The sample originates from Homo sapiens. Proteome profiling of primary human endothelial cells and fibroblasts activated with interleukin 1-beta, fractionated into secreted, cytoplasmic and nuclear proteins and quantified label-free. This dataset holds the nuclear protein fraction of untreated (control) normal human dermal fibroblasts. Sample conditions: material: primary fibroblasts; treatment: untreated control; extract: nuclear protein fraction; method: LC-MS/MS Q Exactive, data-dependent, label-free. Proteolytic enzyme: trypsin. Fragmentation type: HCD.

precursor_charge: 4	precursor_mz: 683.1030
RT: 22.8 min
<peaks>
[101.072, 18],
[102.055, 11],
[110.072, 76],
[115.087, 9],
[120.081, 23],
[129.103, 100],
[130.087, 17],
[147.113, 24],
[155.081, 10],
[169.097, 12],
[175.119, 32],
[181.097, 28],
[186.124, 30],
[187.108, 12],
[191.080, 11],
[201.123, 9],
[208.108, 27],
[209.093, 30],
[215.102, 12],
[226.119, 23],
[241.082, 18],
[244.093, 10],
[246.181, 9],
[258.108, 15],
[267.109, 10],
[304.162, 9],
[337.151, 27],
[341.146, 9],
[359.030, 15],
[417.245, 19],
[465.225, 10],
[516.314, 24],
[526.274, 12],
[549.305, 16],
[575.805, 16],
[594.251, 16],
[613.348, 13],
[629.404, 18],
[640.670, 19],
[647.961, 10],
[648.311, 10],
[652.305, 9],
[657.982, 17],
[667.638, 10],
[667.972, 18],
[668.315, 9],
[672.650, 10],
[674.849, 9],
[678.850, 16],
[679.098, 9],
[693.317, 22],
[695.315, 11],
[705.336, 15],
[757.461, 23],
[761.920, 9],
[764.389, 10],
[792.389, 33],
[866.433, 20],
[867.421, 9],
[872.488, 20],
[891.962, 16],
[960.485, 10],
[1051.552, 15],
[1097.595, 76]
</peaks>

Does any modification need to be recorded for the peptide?
No modifications to list.

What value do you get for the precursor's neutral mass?
Using (m/z − 1.00728) × 4, the mass is 2728.383 Da.

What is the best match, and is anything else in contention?
QPQEEVVHEDQGKKPQDQLVIER
How sure: firm

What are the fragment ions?
101.072 is a1+, 102.055 is E immonium, 110.072 is H immonium, 175.119 is y1+, 186.124 is int. GK, 208.108 is b2-H2O+, 209.093 is b2-NH3+, 226.119 is b2+, 244.093 is int. DQ, 258.108 is int. QE, 267.109 is int. HE, 304.162 is y2+, 337.151 is b3-NH3+, 341.146 is int. PQD, 417.245 is y3+, 465.225 is b8-H2O++, 516.314 is y4+, 549.305 is y9++, 594.251 is b5-H2O+, 613.348 is y10++, 629.404 is y5+, 640.670 is y16+++, 678.850 is precursor-NH3++++, 679.098 is precursor-NH3++++ iso1, 693.317 is b6-H2O+, 757.461 is y6+, 792.389 is b7-H2O+, 872.488 is y7+, 891.962 is y15++, 960.485 is y16++, 1097.595 is y9+

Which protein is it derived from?
LIM domain only protein 7 (LMO7, Q8WWI1), residues 1324 to 1346.